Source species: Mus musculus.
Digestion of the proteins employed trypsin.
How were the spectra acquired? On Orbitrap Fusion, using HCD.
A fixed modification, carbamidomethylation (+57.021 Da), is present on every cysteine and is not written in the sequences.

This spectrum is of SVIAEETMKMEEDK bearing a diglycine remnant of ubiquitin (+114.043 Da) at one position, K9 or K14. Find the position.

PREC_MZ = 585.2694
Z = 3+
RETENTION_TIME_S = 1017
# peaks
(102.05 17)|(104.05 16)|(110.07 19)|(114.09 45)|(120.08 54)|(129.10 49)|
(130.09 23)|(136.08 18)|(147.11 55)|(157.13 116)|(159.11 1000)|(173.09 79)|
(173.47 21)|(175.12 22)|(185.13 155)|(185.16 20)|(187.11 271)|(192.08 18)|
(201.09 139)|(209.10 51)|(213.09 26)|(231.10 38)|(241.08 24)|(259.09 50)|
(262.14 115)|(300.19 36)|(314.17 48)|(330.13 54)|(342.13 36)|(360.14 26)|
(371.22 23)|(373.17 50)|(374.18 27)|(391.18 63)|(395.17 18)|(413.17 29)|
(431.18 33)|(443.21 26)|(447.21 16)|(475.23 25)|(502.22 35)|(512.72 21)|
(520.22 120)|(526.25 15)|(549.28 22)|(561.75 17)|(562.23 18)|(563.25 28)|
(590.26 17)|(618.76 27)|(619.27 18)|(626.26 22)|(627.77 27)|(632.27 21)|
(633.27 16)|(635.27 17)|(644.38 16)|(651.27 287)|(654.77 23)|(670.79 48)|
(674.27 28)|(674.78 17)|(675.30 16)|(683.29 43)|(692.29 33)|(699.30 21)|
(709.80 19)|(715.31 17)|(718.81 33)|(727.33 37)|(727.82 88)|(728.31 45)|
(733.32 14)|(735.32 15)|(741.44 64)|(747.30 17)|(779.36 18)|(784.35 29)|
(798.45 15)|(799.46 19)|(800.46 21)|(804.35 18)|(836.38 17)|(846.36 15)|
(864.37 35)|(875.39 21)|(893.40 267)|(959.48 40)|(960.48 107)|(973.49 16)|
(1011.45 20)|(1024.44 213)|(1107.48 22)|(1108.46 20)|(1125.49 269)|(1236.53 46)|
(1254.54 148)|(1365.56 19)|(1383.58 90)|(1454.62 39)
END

It sits on K9: SVIAEETMK[GG]MEEDK. With the modification on K9 there is a fit to y2 at 262.14, y4 at 520.22 and y5 at 651.27; with it on K14 there is not.

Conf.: almost certain
Assignments: 102.05 = imm E, 104.05 = imm M, 129.10 = y1-18, 130.09 = y1-17, 147.11 = y1, 157.13 = IA-28 internal, 159.11 = a2, 173.09 = AE-28 internal, 185.13 = IA internal, 187.11 = b2, 201.09 = AE internal, 213.09 = ET-18 internal, 231.10 = ET internal, 241.08 = EE-18 internal, 259.09 = EE internal, 262.14 = y2, 300.19 = b3, 314.17 = IAE internal, 330.13 = AEE internal, 342.13 = EET-18 internal, 360.14 = EET internal, 371.22 = b4, 373.17 = y3-18, 374.18 = MK[GG] internal, 391.18 = y3, 431.18 = AEET internal, 443.21 = IAEE internal, 447.21 = y6^2, 475.23 = TMK[GG] internal, 502.22 = y4-18, 512.72 = y7^2, 520.22 = y4, 563.25 = y8^2, 618.76 = y9-18^2, 627.77 = y9^2, 632.27 = K[GG]MEE internal, 651.27 = y5, 683.29 = y10-18^2, 692.29 = y10^2, 718.81 = y11-18^2, 727.82 = y11^2, 784.35 = y12^2, 804.35 = b13^2, 875.39 = y6-18, 893.40 = y6, 1024.44 = y7, 1107.48 = y8-18, 1108.46 = y8-17, 1125.49 = y8, 1236.53 = y9-18, 1254.54 = y9, 1365.56 = y10-18, 1383.58 = y10, 1454.62 = y11